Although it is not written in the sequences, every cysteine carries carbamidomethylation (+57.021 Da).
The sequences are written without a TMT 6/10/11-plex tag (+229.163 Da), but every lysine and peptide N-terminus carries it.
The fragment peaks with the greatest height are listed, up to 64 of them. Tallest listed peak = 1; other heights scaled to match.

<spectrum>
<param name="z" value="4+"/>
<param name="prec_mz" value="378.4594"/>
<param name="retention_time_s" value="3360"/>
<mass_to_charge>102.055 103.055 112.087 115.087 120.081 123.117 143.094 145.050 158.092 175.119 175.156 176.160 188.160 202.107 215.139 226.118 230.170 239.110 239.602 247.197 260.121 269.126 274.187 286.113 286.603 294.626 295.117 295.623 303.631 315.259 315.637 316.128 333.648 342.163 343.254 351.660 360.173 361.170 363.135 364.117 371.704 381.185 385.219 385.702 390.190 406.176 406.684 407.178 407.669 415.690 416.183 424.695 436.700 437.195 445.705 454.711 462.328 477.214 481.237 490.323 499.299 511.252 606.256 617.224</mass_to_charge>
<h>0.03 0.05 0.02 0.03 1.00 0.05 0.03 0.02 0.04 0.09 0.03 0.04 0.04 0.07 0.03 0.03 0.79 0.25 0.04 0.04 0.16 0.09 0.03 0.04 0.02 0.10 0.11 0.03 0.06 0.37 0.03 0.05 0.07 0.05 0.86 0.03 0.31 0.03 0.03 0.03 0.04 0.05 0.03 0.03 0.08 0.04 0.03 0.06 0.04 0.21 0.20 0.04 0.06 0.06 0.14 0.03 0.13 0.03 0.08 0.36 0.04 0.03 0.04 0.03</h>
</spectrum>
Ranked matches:
* LFLELEPQVR, carrying a calcium ion in place of two protons (+37.947 Da) at an undetermined site: strong
Protein match: COP9 signalosome complex subunit 1 (Gps1, Q99LD4) | Residues: 298-307
Assignments: 102.055 = imm(E) | 112.087 = imm(R-NH3) | 120.081 = imm(F) | 158.092 = y(1)-NH3 | 175.119 = y(1) | 226.118 = internal PQ | 230.170 = tag ion | 274.187 = y(2) | 315.259 = a(1) | 333.648 = y(5)++ | 343.254 = b(1) | 381.185 = y(6)-H2O++ | 385.219 = y(3)-NH3 | 390.190 = y(6)++ | 445.705 = y(7)-H2O++ | 454.711 = y(7)++ | 462.328 = a(2) | 490.323 = b(2) | 499.299 = y(4) | 511.252 = y(8)++

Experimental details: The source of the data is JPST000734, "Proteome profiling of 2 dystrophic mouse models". The sample analysed here came from Mus musculus. Recorded for this sample: strain: C57BL/6 background; material: tibialis anterior muscle; health: mixed: healthy and Duchenne muscular dystrophy models; multiplexed genotypes: wild type, mdx, mdx52 (3 mice each); fraction: IEF fraction 53. Enzyme used for proteolysis: trypsin. Which instrument and fragmentation? Q Exactive and HCD.